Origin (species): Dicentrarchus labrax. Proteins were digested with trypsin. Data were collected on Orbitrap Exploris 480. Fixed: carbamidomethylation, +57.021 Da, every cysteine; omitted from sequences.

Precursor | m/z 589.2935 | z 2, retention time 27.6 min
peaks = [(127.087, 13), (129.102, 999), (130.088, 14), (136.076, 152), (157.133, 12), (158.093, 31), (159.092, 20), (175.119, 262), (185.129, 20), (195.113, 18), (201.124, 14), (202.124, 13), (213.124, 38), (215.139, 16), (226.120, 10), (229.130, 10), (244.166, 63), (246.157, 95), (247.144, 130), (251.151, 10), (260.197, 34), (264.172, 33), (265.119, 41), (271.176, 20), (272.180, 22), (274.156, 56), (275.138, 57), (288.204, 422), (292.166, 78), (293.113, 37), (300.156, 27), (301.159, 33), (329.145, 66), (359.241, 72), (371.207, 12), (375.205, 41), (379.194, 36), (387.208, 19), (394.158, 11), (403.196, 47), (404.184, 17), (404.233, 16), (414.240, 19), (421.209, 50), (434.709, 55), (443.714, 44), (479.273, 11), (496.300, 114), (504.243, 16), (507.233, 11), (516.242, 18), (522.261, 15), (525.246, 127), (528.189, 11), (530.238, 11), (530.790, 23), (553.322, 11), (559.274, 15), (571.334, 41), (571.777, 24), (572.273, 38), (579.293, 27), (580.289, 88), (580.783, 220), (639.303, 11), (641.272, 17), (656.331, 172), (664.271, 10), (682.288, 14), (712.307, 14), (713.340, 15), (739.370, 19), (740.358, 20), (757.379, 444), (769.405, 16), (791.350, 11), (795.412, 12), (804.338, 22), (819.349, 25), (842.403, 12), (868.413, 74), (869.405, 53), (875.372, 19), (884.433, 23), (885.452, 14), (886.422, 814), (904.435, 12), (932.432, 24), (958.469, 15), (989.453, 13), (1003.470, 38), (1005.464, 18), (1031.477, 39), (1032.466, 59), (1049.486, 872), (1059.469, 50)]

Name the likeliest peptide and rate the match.
KYETCHLAR
Posterior probability: 99%

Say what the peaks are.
[(175.119, "y_1"), (246.157, "y_2"), (359.241, "y_3"), (496.300, "y_4"), (656.331, "y_5"), (757.379, "y_6"), (379.194, "y_6++"), (886.422, "y_7"), (443.714, "y_7++"), (1049.486, "y_8"), (525.246, "y_8++"), (292.166, "b_2"), (421.209, "b_3"), (522.261, "b_4"), (682.288, "b_5"), (819.349, "b_6"), (932.432, "b_7"), (1003.470, "b_8"), (158.093, "y_1-NH3"), (229.130, "y_2-NH3"), (479.273, "y_4-NH3"), (639.303, "y_5-NH3"), (739.370, "y_6-H2O"), (740.358, "y_6-NH3"), (868.413, "y_7-H2O"), (434.709, "y_7-H2O++"), (1031.477, "y_8-H2O"), (1032.466, "y_8-NH3"), (516.242, "y_8-H2O++"), (274.156, "b_2-H2O"), (275.138, "b_2-NH3"), (403.196, "b_3-H2O"), (404.184, "b_3-NH3"), (504.243, "b_4-H2O"), (664.271, "b_5-H2O"), (264.172, "a_2"), (791.350, "a_6"), (904.435, "a_7"), (580.289, "parent-H2O++"), (580.783, "parent-NH3++"), (157.133, "internal LA-CO"), (185.129, "internal LA"), (251.151, "internal HL"), (265.119, "internal YE-CO"), (293.113, "internal YE"), (528.189, "internal ETCH"), (136.076, "imm(Y)")]

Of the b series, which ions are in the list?
b2, b3, b4, b5, b6, b7 and b8.